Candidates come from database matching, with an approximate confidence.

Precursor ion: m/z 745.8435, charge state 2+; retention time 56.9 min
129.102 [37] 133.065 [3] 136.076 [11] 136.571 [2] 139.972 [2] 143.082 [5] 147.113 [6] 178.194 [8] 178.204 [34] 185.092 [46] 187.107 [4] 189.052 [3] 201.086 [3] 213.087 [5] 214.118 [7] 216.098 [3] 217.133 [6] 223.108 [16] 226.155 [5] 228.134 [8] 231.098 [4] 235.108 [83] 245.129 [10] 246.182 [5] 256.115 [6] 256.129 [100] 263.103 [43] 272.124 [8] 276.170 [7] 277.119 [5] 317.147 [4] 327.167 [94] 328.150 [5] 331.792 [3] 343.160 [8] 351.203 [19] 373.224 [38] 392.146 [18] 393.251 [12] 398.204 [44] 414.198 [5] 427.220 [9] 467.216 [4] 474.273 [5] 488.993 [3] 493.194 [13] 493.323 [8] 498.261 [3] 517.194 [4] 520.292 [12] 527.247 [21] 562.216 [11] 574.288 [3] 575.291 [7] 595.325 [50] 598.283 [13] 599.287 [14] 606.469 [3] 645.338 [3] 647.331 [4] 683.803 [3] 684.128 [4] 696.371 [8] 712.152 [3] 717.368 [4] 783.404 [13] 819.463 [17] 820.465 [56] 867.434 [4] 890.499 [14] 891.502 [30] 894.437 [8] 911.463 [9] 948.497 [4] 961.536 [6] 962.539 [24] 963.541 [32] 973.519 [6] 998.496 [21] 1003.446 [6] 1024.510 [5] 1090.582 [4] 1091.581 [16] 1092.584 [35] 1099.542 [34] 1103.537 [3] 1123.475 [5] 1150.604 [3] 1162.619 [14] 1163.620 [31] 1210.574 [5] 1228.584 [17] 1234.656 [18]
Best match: DFETSQSTPFKFG (secure)
Molecular formula: C68H95N15O23 | Bonds covered: 9 of 12 | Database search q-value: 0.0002 | Source protein: Uncharacterized protein (LOC112275912, A0A2K1IJ93) | Species: Physcomitrium patens | Neutral mass: 1489.672 Da
Matched peaks:
| m/z | ion |
|---|---|
| 223.108 | y2 |
| 235.108 | a2 |
| 263.103 | b2 |
| 317.147 | internal TSQ |
| 351.203 | y3 |
| 373.224 | internal PFK |
| 392.146 | b3 |
| 414.198 | internal QSTP |
| 474.273 | internal TPFK |
| 493.194 | b4 |
| 520.292 | internal PFKF |
| 562.216 | b5-18 |
| 595.325 | y5 |
| 696.371 | y6 |
| 783.404 | y7 |
| 894.437 | y8-17 |
| 911.463 | y8 |
| 998.496 | y9 |
| 1099.542 | y10 |
| 1210.574 | y11-18 |
| 1228.584 | y11 |

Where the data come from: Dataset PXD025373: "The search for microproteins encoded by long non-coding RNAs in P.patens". The origin of the sample is Physcomitrium patens. Recorded for this sample: material: gametophore; extract: endogenous peptides. Prep note: protease digestion skipped. The spectra come from Q Exactive HF, and fragmentation was by HCD.